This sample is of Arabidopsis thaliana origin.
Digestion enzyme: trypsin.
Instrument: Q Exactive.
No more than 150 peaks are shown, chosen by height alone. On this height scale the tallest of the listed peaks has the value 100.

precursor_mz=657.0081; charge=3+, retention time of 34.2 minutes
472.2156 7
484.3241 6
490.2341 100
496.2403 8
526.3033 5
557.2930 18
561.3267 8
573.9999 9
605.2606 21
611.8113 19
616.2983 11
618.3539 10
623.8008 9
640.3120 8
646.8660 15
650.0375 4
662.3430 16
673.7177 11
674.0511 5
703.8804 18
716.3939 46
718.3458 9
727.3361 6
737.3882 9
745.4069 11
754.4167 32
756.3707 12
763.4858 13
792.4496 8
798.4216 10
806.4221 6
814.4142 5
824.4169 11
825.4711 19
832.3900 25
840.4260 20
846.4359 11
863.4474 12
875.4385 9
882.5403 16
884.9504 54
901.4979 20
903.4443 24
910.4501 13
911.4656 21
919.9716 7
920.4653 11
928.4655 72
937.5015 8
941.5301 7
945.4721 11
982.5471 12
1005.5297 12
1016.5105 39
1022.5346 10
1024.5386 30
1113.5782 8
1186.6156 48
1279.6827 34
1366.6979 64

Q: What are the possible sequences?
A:
#1 ISSGITSHGLALNIDPDMK, almost certain, 99%

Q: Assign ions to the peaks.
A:
- 490.2341: y4
- 605.2606: y5
- 662.3430: y12(2+)
- 718.3458: y6
- 832.3900: y7
- 840.4260: b9
- 846.4359: b17(2+)
- 884.9504: y17(2+)
- 903.4443: b18-NH3(2+)
- 928.4655: y18(2+)
- 945.4721: y8
- 1016.5105: y9
- 1024.5386: b11
- 1186.6156: y11

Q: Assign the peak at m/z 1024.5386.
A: It is b11 at m/z 1024.5386: the first 11 residues (ISSGITSHGLA), charge 1+.